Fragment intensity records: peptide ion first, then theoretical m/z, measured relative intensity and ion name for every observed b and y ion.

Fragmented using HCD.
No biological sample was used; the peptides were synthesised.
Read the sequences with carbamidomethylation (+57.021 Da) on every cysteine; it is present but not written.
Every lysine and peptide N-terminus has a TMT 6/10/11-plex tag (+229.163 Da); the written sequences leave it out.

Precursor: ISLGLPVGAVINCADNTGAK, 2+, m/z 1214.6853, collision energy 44
343.2543	44	b1
376.2757	26	y1
430.2863	61	b2
447.3128	10	y2
504.3343	18	y3
543.3704	33	b3
600.3918	100	b4
605.3820	12	y4
713.4759	37	b5
719.4249	17	y5
810.5287	3	b6
834.4518	5	y6
905.4890	4	y7
909.5970	4	b7
966.6185	4	b8
1037.6556	5	b9
1065.5197	3	y8
1136.7241	2	b10
1179.5625	3	y9
1292.6466	2	y10

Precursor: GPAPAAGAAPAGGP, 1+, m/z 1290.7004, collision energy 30
287.1917	4	b1
384.2444	2	b2
398.2034	21	y5
455.2816	32	b3
469.2405	7	y6
552.3343	2	b4
597.2991	1	y8
623.3714	22	b5
668.3362	2	y9
694.4086	26	b6
751.4300	21	b7
822.4671	63	b8
836.4261	12	y11
893.5042	100	b9
990.5570	3	b10
1004.5160	5	y13
1061.5941	13	b11
1118.6156	11	b12
1175.6371	14	b13

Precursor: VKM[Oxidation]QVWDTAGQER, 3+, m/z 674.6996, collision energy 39
175.1190	92	y1
304.1616	7	y2
329.2386	33	b1
343.7519	28	b2(2+)
417.2696	7	b3(2+)
432.2201	3	y3
481.2989	23	b4(2+)
489.2416	17	y4
530.8331	15	b5(2+)
560.2787	22	y5
623.8727	3	b6(2+)
661.3264	100	y6
681.3862	13	b7(2+)
731.9100	4	b8(2+)
767.4286	1	b9(2+)
776.3533	28	y7
795.9393	2	b10(2+)
847.4301	2	y12(2+)
859.9686	3	b11(2+)
962.4326	29	y8
1061.5011	11	y9
1189.5596	4	y10

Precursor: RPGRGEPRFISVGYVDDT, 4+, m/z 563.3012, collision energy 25
120.0655	30	y1
235.0925	21	y2
348.7270	1	b4(2+)
350.1194	5	y3
441.7590	7	b6(2+)
449.1878	2	y4
527.9774	5	b12(3+)
546.9845	26	b13(3+)
601.3389	100	b14(3+)
634.3618	82	b15(3+)
672.7040	100	b16(3+)
711.0464	82	b17(3+)
819.9731	2	b13(2+)
901.5048	4	b14(2+)

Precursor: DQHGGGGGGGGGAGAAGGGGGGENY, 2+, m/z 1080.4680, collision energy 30
345.1971	48	b1
473.2557	23	b2
610.3146	59	b3
626.2868	44	b14(2+)
661.8054	23	b15(2+)
697.3240	19	b16(2+)
724.3575	31	b5
725.8347	20	b17(2+)
767.2955	39	y9
782.8561	29	b19(2+)
811.3669	30	b20(2+)
838.3326	30	y10
868.3884	21	b22(2+)
895.4219	20	b8
932.9096	100	b23(2+)
952.4434	22	b9
989.9311	84	b24(2+)
1009.4649	18	b10
1123.5078	31	b12
1194.5449	52	b13
1251.5664	40	b14
1322.6035	75	b15
1393.6406	74	b16
1507.6836	26	b18

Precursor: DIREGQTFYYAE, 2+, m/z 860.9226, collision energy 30
148.0604	10	y1
219.0975	17	y2
345.1971	32	b1
382.1609	7	y3
458.2812	2	b2
464.7561	5	b6(2+)
515.2800	15	b7(2+)
545.2242	2	y4
588.8141	51	b8(2+)
614.3823	2	b3
670.3458	100	b9(2+)
751.8775	83	b10(2+)
787.3961	48	b11(2+)
800.4464	1	b5
928.5049	2	b6
1029.5526	3	b7
1176.6211	8	b8
1263.5641	1	y10
1339.6843	8	b9
1376.6481	14	y11
1502.7477	2	b10

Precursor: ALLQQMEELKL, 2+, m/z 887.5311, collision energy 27
301.2073	29	b1
414.2914	37	b2
489.3598	21	y2
527.3754	39	b3
602.4438	25	y3
655.4340	21	b4
731.4865	17	y4
783.4926	17	b5
821.9838	100	b10(2+)
914.5331	15	b6
991.5695	19	y6
1043.5757	9	b7
1119.6281	20	y7
1172.6183	9	b8
1247.6866	24	y8
1285.7024	7	b9
1360.7708	8	y9
1473.8549	11	y10

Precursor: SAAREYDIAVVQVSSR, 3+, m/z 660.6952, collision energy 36
175.1190	19	y1
262.1510	2	y2
308.1924	6	b4(2+)
317.2022	2	b1
349.1830	5	y3
372.7137	6	b5(2+)
388.2393	2	b2
448.2514	7	y4
454.2454	2	b6(2+)
459.2765	6	b3
511.7589	100	b7(2+)
568.3009	9	b8(2+)
576.3100	11	y5
603.8195	31	b9(2+)
653.3536	35	b10(2+)
675.3784	22	y6
702.8879	20	b11(2+)
744.4202	1	b5
761.4046	1	y13(2+)
766.9172	22	b12(2+)
774.4468	16	y7
816.4514	5	b13(2+)
832.4418	4	y15(2+)
845.4839	25	y8
859.9673	4	b14(2+)
903.4834	6	b15(2+)
958.5680	51	y9
1022.5104	4	b7
1073.5950	6	y10
1135.5945	2	b8
1206.6316	5	b9
1236.6583	5	y11
1305.7001	4	b10
1365.7009	4	y12
1404.7684	2	b11

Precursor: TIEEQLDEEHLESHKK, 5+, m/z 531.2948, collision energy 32
290.8690	2	y3(3+)
319.8797	2	y4(3+)
331.2179	87	b1
367.2704	22	y2(2+)
376.2757	42	y1
400.5886	3	y6(3+)
435.7999	30	y3(2+)
444.3019	100	b2
446.2749	37	y7(3+)
479.3159	72	y4(2+)
489.2891	5	y8(3+)
532.3033	9	y9(3+)